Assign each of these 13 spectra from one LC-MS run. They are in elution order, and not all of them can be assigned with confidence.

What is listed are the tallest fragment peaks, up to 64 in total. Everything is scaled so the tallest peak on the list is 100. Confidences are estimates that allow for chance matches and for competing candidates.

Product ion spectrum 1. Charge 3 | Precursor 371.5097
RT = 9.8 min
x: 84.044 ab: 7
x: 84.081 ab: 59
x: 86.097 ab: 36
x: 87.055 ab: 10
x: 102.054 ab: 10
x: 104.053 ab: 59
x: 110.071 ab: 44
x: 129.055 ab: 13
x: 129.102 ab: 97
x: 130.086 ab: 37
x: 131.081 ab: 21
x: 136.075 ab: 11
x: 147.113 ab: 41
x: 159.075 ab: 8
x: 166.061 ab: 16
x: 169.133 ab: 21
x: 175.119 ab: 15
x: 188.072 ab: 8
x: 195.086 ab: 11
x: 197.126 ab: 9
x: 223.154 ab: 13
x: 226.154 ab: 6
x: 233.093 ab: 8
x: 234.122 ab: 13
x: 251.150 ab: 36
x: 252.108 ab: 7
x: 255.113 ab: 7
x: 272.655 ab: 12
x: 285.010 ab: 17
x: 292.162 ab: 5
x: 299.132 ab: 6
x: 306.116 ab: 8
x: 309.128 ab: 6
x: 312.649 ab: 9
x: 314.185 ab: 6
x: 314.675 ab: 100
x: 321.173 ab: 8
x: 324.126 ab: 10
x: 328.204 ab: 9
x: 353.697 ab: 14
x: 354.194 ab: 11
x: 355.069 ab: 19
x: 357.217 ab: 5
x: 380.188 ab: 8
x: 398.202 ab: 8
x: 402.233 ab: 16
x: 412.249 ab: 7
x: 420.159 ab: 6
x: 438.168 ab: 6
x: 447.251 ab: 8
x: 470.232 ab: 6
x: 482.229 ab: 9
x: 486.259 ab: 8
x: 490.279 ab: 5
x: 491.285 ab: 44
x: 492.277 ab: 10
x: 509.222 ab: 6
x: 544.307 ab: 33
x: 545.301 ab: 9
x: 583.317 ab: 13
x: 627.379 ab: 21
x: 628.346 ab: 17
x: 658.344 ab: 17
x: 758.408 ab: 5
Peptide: MEGHNPGGSVK (confidence 0.90)
Peak annotations: 84.044: imm. E-18, 84.081: imm. K-17, 87.055: imm. N, 102.054: imm. E, 104.053: imm. M, 110.071: imm. H, 129.102: y1-18, 130.086: y1-17, 147.113: y1, 233.093: a2, 272.655: y6(2+), 299.132: int PGGS, 306.116: int EGH-18, 309.128: int GHN, 324.126: int EGH, 398.202: y8(2+), 438.168: int EGHN, 447.251: y5, 482.229: y10-18(2+), 544.307: y6, 658.344: y7

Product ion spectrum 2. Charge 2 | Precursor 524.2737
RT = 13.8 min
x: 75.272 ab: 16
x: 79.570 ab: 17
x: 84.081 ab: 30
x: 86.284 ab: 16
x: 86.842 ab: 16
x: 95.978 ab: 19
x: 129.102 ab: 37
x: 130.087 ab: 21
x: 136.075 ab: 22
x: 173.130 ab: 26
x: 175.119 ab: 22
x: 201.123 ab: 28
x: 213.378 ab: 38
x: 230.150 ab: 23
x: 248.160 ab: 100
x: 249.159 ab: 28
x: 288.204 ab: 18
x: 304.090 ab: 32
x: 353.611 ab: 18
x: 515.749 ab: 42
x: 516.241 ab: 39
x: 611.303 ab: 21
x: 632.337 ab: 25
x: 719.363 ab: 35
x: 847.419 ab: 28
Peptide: VTQSSQELR (confidence 0.90)
Peak annotations: 173.130: a2, 175.119: y1, 201.123: b2, 288.204: y2, 632.337: y5, 719.363: y6, 847.419: y7

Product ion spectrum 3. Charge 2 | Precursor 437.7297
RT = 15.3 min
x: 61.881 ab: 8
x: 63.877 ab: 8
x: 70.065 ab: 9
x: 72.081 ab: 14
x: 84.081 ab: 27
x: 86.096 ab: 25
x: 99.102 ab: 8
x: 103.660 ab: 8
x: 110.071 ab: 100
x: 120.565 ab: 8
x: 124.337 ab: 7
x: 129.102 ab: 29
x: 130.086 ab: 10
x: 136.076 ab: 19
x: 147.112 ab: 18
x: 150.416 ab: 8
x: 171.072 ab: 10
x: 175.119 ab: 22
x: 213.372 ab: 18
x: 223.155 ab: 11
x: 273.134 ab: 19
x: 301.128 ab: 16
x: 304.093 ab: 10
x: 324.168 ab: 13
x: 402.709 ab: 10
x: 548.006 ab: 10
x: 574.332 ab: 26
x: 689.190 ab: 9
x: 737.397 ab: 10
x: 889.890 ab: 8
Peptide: HYNVSVR (confidence 0.55)
Peak annotations: 72.081: imm. V, 110.071: imm. H, 136.076: imm. Y, 175.119: y1, 273.134: a2, 301.128: b2, 574.332: y5, 737.397: y6

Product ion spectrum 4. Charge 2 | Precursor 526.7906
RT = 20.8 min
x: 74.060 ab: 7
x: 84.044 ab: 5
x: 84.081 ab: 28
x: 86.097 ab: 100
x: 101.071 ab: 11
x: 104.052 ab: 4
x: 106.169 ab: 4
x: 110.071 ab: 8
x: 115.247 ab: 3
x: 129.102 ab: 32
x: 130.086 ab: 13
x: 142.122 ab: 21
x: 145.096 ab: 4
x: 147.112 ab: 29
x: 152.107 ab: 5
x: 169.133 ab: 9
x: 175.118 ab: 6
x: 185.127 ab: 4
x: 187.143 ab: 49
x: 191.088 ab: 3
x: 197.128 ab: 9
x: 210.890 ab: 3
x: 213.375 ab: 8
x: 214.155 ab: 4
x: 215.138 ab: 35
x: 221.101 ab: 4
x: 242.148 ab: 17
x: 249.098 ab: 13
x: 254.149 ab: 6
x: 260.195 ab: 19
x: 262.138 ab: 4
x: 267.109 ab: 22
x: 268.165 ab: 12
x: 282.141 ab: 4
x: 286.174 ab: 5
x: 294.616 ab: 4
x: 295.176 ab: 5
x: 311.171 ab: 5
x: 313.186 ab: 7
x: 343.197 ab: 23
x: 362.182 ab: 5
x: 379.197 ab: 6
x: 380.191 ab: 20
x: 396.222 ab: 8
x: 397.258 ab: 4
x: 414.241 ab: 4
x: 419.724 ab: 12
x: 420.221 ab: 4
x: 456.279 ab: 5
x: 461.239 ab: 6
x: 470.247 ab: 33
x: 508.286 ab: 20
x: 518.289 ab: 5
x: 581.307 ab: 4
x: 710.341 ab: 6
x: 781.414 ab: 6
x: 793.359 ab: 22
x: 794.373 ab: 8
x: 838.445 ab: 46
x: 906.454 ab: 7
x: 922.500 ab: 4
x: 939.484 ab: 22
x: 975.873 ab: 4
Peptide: LTGSIRYDK (confidence 0.90)
Peak annotations: 74.060: imm. T, 84.081: imm. K-17, 86.097: imm. L/I, 129.102: y1-18, 130.086: y1-17, 147.112: y1, 187.143: a2, 197.128: b2-18, 215.138: b2, 254.149: b3-18, 262.138: y2, 396.222: b7(2+), 414.241: int GSIR, 419.724: y7(2+), 461.239: y8-18(2+), 470.247: y8(2+), 581.307: y4, 781.414: y6, 838.445: y7, 906.454: b8, 939.484: y8

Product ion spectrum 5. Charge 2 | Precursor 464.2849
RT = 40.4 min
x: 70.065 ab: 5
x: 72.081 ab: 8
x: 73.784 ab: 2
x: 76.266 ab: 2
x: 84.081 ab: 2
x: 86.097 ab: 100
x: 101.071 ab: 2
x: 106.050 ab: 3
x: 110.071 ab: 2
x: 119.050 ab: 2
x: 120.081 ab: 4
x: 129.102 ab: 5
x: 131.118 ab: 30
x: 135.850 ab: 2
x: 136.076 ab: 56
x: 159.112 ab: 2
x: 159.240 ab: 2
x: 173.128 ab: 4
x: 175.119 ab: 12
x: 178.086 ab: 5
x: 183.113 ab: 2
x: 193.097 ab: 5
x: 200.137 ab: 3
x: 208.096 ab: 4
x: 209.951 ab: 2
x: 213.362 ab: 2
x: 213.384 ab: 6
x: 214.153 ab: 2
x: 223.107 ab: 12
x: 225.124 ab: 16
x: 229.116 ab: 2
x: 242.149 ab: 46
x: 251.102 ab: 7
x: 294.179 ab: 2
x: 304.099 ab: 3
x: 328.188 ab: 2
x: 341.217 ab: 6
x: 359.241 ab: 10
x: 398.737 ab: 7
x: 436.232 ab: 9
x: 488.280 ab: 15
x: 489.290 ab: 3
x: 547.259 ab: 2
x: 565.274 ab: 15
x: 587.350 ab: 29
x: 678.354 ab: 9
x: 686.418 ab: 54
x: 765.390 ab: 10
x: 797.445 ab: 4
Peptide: LQVVEAIR (confidence 0.40); or LQVVEALR (confidence 0.40)
Peak annotations under the best match: 72.081: imm. V, 86.097: imm. L/I, 101.071: imm. Q, 175.119: y1, 214.153: a2, 225.124: b2-17, 229.116: int VE, 242.149: b2, 294.179: y5(2+), 328.188: int VVE, 341.217: b3, 359.241: y3, 398.737: y7-18(2+), 488.280: y4, 587.350: y5, 686.418: y6, 797.445: y7-17
Probably mixed in: YSIENFR, 2+, precursor 464.73. Ions: 251.102: b2, 436.232: y3, 565.274: y4, 678.354: y5, 765.390: y6

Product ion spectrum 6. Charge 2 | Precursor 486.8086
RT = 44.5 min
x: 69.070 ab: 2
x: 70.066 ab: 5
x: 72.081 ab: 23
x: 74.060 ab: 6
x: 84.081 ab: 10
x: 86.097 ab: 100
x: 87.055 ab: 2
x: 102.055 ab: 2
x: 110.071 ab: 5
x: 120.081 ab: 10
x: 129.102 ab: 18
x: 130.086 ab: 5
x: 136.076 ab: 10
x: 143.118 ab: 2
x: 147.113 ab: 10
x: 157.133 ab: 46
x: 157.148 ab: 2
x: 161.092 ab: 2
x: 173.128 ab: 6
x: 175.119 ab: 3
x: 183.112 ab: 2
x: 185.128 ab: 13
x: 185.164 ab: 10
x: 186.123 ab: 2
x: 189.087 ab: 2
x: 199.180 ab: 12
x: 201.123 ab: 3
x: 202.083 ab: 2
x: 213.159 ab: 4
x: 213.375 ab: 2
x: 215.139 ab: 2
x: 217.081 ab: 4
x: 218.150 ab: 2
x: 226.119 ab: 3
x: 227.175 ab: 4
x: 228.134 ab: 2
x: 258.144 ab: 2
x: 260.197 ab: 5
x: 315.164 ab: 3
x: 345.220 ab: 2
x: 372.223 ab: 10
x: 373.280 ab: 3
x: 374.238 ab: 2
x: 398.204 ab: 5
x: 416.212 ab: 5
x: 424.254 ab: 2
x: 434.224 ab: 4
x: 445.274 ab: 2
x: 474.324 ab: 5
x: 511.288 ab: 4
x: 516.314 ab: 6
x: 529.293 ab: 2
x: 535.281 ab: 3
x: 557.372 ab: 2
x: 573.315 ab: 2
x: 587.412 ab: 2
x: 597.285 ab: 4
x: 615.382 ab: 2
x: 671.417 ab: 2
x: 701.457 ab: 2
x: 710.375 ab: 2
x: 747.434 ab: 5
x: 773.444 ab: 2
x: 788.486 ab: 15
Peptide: ALSNITILK (confidence 0.99)
Peak annotations: 74.060: imm. T, 84.081: imm. K-17, 86.097: imm. L/I, 87.055: imm. N, 129.102: y1-18, 130.086: y1-17, 147.113: y1, 157.133: a2, 173.128: int LS-28, 183.112: int LS-18, 185.128: b2, 199.180: int IL-28, 201.123: int LS, 202.083: int SN, 215.139: int IT, 227.175: int IL, 228.134: int NI, 260.197: y2, 315.164: int LSN, 373.280: y3, 416.212: int SNIT, 474.324: y4, 587.412: y5, 701.457: y6, 788.486: y7

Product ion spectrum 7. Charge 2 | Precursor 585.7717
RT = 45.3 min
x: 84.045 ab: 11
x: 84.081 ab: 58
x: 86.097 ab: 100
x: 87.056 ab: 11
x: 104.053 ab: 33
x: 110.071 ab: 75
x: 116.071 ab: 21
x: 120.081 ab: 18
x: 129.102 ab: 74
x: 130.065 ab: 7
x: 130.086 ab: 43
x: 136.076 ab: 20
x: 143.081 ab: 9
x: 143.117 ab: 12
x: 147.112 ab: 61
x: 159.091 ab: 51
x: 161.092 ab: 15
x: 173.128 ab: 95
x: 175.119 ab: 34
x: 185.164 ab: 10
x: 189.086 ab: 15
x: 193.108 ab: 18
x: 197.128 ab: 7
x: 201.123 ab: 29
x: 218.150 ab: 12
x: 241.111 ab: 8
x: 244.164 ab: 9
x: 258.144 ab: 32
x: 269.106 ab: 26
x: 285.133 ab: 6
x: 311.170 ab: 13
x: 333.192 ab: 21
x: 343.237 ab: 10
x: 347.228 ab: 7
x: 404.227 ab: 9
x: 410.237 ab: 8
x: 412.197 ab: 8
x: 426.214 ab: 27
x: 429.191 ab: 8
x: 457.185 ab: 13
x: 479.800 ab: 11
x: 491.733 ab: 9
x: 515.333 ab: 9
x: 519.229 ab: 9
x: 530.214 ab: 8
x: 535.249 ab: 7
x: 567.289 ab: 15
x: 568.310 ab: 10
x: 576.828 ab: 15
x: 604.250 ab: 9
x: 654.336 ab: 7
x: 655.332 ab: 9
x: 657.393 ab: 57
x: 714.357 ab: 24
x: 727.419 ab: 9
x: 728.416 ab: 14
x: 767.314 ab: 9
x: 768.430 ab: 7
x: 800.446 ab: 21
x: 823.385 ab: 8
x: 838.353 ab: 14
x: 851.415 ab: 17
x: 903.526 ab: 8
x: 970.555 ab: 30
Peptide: no reliable match

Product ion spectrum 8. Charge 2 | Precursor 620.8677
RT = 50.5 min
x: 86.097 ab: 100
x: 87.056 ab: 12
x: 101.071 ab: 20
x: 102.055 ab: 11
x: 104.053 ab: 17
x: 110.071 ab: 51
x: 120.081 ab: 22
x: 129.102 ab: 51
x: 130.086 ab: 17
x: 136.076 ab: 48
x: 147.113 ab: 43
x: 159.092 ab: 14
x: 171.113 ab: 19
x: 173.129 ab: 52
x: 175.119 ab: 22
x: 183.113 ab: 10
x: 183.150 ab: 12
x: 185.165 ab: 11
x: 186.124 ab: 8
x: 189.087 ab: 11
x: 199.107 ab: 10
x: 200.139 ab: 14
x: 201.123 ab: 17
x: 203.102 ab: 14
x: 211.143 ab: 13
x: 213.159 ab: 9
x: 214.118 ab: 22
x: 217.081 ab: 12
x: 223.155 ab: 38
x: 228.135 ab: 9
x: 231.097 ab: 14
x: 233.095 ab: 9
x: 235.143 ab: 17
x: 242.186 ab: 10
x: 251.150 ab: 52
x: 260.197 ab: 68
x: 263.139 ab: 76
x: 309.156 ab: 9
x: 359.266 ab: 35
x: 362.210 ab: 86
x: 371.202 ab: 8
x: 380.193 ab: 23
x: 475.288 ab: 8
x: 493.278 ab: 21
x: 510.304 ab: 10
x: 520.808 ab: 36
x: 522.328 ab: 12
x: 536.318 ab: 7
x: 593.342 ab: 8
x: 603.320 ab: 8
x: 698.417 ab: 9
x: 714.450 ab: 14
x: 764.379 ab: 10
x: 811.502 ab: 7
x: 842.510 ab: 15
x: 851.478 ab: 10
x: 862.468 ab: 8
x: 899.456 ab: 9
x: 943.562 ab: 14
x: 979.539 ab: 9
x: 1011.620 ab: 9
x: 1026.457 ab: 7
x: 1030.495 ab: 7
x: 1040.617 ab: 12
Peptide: SIPTQINNILK (confidence 0.95)
Peak annotations: 86.097: imm. L/I, 87.056: imm. N, 101.071: imm. Q, 129.102: y1-18, 130.086: y1-17, 147.113: y1, 173.129: a2, 183.113: b2-18, 201.123: b2, 242.186: y2-18, 260.197: y2, 520.808: y9(2+), 714.450: y6, 842.510: y7, 943.562: y8, 1040.617: y9

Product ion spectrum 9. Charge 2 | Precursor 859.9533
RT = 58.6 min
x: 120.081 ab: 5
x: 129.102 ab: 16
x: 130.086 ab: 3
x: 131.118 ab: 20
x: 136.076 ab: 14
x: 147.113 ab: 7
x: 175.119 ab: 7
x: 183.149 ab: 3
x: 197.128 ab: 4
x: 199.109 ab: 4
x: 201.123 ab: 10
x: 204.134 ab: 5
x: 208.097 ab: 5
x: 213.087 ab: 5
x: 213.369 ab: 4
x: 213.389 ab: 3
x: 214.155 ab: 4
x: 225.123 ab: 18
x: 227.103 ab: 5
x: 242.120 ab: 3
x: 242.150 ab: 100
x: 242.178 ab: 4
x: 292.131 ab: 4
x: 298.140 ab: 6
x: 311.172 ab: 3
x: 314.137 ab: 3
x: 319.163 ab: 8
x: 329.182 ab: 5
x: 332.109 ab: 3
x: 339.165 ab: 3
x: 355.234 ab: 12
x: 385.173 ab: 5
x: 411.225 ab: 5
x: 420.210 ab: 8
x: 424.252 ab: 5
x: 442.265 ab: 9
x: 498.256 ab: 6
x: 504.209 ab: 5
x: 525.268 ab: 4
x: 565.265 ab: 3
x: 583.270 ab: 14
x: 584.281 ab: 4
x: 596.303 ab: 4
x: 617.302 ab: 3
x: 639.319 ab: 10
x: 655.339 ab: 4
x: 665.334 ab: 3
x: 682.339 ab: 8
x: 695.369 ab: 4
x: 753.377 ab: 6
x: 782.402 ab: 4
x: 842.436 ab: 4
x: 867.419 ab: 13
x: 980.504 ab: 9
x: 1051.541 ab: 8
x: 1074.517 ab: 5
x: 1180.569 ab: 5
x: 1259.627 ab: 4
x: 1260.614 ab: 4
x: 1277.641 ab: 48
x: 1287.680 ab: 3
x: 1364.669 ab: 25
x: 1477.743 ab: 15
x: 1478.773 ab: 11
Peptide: none found

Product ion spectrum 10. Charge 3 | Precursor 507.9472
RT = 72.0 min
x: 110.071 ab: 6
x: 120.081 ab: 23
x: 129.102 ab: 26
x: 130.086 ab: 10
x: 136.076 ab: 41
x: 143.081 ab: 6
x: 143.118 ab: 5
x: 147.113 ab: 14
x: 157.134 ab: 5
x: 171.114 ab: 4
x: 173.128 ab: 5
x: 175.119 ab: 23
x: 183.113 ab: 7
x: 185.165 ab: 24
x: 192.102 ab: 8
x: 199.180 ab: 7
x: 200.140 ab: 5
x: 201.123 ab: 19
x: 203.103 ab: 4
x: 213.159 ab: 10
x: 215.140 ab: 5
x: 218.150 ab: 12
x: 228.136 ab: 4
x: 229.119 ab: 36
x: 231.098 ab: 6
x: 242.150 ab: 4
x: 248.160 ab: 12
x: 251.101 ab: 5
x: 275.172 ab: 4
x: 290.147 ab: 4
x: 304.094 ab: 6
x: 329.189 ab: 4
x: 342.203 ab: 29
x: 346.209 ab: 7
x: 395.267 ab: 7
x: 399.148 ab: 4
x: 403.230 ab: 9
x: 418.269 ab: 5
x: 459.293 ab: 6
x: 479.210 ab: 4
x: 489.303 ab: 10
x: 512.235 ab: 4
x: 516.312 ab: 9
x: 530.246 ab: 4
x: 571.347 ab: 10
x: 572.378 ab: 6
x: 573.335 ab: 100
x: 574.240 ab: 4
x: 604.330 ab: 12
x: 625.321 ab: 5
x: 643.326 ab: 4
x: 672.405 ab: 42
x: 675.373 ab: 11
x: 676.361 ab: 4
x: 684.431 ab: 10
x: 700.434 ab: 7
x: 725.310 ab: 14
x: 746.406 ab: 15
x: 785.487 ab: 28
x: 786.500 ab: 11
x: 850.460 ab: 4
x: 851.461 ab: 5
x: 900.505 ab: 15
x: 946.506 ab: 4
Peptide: VIYSLDMGALIAGAK (confidence 0.75); or VLYSLDMGALIAGAK (confidence 0.15)
Peak annotations under the best match: 129.102: y1-18, 130.086: y1-17, 136.076: imm. Y, 147.113: y1, 185.165: a2, 200.140: y2-18, 201.123: y2-17, 213.159: b2, 218.150: y2, 242.150: int GAL, 275.172: y3, 304.094: int DMG, 346.209: y4, 459.293: y5, 572.378: y6, 700.434: y8, 946.506: y10
Probably mixed in: TELIDAMAADAGITK, 3+, precursor 507.26. Ions: 231.098: b2, 248.160: y2, 418.269: y4, 489.303: y5, 604.330: y6, 643.326: b6, 675.373: y7, 746.406: y8

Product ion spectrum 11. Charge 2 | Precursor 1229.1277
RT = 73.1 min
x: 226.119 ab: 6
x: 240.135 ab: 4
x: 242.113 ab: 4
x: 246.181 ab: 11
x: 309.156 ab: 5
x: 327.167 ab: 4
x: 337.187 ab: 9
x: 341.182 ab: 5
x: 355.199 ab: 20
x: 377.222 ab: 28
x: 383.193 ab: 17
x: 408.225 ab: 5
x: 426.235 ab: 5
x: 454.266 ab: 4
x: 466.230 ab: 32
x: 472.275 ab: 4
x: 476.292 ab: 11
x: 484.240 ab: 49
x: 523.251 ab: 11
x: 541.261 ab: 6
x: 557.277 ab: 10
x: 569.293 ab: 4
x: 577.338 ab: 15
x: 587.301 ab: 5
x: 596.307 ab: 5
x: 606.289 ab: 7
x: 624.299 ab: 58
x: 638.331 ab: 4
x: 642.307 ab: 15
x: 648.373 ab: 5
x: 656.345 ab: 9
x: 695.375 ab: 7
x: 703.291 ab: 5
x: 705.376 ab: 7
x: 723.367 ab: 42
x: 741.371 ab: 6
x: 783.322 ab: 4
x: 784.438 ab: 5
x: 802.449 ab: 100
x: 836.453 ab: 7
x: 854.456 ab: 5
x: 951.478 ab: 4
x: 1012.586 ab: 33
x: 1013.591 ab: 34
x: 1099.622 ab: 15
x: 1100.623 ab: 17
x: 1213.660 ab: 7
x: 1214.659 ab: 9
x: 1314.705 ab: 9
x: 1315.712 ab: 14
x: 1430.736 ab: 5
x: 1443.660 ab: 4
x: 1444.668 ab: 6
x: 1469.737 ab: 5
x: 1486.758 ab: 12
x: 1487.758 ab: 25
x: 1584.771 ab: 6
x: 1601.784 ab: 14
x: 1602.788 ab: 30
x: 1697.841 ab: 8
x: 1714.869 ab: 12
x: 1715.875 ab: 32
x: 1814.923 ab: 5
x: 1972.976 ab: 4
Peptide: no peptide assigned

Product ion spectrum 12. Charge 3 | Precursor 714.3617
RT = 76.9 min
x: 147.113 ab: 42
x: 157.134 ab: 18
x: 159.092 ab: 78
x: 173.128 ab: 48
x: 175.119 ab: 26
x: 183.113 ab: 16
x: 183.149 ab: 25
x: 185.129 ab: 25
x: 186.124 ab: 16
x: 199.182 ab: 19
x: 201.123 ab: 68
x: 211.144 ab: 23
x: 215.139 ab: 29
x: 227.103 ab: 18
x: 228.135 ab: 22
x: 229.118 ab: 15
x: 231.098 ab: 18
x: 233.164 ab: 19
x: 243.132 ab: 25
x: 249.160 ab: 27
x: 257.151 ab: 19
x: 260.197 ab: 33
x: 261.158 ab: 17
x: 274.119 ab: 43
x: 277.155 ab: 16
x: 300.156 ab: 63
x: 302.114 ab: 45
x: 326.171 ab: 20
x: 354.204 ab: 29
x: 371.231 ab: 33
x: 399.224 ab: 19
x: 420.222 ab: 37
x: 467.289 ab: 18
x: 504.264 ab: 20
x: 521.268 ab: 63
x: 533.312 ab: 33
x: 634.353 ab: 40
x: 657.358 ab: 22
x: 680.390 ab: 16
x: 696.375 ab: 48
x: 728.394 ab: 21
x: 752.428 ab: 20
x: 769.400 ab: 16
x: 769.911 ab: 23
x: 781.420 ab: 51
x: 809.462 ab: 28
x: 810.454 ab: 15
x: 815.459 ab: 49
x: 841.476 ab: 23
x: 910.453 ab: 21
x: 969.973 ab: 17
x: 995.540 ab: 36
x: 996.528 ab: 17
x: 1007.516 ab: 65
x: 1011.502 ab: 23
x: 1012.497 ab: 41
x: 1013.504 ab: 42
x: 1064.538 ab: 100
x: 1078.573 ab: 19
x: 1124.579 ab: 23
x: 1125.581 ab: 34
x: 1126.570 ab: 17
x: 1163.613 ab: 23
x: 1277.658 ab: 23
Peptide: unassigned
Part of the spectrum fits: IADIPIEINVGPEFLTGSTR, 3+, precursor 714.72. Ions: 175.119: y1, 185.129: b2, 300.156: b3, 420.222: y4, 521.268: y5, 634.353: y6, 781.420: y7, 1007.516: y9, 1064.538: y10, 1163.613: y11

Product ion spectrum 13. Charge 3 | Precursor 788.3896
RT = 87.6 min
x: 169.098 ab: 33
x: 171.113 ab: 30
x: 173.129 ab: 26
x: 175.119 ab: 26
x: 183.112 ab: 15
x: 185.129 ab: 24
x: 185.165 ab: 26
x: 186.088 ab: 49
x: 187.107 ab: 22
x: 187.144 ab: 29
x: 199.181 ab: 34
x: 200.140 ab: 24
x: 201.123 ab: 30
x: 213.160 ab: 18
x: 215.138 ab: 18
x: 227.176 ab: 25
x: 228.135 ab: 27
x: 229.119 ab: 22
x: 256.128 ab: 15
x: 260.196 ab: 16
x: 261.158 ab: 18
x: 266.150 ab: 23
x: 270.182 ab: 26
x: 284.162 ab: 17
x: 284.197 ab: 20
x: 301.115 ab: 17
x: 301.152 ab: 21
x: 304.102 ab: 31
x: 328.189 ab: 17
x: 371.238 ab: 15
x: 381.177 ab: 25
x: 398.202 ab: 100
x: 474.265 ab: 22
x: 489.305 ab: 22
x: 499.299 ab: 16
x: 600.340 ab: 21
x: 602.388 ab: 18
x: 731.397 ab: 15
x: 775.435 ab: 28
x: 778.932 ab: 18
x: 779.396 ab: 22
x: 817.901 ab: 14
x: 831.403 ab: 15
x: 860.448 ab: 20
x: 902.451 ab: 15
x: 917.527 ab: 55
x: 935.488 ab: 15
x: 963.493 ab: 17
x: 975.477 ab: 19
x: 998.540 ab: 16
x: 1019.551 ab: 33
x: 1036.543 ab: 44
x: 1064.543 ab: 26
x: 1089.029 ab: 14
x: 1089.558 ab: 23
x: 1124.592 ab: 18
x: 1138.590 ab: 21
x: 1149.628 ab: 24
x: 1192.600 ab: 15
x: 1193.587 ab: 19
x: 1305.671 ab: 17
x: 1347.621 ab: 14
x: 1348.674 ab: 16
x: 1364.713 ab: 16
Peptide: unknown

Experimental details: Species sampled: Maribacter sp. MAR_2009_72. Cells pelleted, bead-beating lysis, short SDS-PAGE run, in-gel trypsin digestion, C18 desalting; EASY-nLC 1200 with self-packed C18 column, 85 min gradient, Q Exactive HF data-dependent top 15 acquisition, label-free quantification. Experimental condition: strain: MAR_2009_72 (DSM 29384); material: cells; medium: HaHa_100V with 0.3 g/L casamino acids; treatment: galactose; dose: 2 g/L; time: harvest at OD600 0.25. Digestion: trypsin. Acquisition details: instrument Q Exactive HF, fragmentation HCD.